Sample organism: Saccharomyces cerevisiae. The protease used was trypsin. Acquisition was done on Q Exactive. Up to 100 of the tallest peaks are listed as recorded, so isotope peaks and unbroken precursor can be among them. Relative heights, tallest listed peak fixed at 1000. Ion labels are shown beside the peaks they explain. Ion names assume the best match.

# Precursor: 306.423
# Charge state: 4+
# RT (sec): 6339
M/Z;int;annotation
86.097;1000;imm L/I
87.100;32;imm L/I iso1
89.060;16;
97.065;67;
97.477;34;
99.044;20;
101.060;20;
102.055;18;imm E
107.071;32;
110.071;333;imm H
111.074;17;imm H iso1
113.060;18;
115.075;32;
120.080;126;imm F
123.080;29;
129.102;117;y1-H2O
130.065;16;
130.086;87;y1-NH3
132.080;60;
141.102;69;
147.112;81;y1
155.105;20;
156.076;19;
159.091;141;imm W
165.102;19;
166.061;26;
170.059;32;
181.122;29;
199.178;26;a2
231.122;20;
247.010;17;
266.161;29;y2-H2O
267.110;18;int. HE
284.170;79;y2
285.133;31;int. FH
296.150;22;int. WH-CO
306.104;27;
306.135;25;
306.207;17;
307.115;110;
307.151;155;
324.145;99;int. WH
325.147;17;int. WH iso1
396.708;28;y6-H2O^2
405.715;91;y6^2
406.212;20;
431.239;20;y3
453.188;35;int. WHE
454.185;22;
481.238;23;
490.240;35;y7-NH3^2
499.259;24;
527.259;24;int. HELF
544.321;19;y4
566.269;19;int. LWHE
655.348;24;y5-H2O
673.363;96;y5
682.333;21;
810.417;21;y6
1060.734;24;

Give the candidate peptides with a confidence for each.
ILWHELFHK
Est. probability: 99%

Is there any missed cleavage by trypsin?
None present.

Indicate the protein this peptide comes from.
SCF-associated factor 1 (SAF1, P38352), residues 53 to 61.